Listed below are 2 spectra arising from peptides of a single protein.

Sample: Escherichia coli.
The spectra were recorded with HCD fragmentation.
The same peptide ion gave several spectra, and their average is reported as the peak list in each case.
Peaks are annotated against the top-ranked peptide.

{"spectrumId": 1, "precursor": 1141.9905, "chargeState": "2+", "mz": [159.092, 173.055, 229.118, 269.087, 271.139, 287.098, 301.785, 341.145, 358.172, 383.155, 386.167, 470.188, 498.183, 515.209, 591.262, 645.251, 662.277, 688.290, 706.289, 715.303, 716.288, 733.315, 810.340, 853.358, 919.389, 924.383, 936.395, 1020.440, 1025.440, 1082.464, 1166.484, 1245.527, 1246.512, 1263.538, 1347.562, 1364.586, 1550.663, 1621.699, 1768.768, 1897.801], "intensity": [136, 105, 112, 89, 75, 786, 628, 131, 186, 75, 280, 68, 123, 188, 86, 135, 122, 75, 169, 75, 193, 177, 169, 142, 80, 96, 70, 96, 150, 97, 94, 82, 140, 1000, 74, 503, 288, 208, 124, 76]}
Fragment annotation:
159.092 W immonium
173.055 b(2)
229.118 internal VE
269.087 b(3)-H2O
271.139 internal GNV
287.098 b(3)
358.172 a(4)
386.167 b(4)
498.183 b(5)-NH3
515.209 b(5)
591.262 internal PNQNH
645.251 b(6)-NH3
662.277 b(6)
706.289 internal PNQNHD
715.303 b(7)-H2O
716.288 b(7)-NH3
733.315 b(7)
810.340 y(7)
919.389 b(8)
924.383 y(8)
1020.440 b(9)
1166.484 y(10)
1245.527 y(11)-H2O
1246.512 y(11)-NH3
1263.538 y(11)
1347.562 y(12)-NH3
1364.586 y(12)
1550.663 y(13)
1621.699 y(14)
1768.768 y(15)
1897.801 y(16)
Leading candidate: DGNVEFAWTPNQNHDFTAGY
Assignment confidence: 99%
Close rivals: none found

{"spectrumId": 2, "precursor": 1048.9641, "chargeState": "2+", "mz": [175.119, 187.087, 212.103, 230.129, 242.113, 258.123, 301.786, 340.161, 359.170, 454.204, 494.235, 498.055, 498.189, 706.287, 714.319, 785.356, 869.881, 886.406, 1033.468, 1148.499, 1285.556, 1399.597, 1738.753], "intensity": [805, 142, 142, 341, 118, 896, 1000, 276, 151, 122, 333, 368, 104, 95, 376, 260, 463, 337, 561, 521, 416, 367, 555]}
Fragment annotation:
175.119 y(1)
212.103 internal PN
230.129 a(2)
258.123 b(2)
340.161 internal PNQ
359.170 b(3)
454.204 internal PNQN
494.235 y(4)
706.287 internal PNQNHD
714.319 y(6)
785.356 y(7)
869.881 y(15)²⁺
886.406 y(8)
1033.468 y(9)
1148.499 y(10)
1285.556 y(11)
1399.597 y(12)
1738.753 y(15)
Leading candidate: AWTPNQNHDFTAGYGFDR
Assignment confidence: 99%
Close rivals: none found

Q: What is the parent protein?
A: Colicin I receptor (cirA, P17315).

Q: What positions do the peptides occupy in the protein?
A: DGNVEFAWTPNQNHDFTAGY (236-255), AWTPNQNHDFTAGYGFDR (242-259).

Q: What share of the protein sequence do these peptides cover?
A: 24 of 663 amino acid residues (4%).